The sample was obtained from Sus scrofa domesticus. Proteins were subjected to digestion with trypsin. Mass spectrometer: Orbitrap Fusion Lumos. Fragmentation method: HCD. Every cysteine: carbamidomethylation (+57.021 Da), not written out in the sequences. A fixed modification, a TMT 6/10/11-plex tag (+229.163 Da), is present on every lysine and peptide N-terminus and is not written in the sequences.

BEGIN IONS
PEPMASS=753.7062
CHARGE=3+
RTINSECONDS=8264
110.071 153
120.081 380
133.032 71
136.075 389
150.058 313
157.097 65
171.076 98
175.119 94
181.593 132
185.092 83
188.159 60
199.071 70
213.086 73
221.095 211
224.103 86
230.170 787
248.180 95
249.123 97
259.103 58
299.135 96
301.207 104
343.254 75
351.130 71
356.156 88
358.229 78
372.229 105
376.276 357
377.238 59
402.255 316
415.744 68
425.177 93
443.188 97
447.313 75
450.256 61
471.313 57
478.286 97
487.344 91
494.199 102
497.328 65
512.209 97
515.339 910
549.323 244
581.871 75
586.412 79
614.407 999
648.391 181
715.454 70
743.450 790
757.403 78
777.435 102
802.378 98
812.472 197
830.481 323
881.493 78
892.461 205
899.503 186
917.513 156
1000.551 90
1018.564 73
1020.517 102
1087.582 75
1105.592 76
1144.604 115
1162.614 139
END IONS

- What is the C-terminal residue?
  Methionine (M).

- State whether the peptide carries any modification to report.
  Modifications to report: none.

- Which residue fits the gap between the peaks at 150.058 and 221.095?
  Peak-to-peak difference 71.037; matches alanine (A), residue mass 71.037.

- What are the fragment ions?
  y1 (150.06) | y2 (221.10) | b1 (301.21) | b2 (402.26) | b3 (515.34) | b4 (614.41) | b5 (743.45) | b6 (830.48) | b7 (917.51) | b8 (1018.56) | b9 (1105.59) | b10 (1162.61) | b3-H2O (497.33) | b6-H2O (812.47) | b7-H2O (899.50) | b8-H2O (1000.55) | b9-H2O (1087.58) | b10-H2O (1144.60) | a3 (487.34) | a4 (586.41) | a5 (715.45) | internal PS-CO (157.10) | internal PS (185.09) | internal FT (249.12) | internal SGGG (259.10) | internal PSGG (299.14) | internal PSGGG (356.16) | internal PSGGGS (443.19) | imm(F) (120.08) | tag ion (230.17)

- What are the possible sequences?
  ATLVESSTSGFTPSGGGSSVAM (0.99)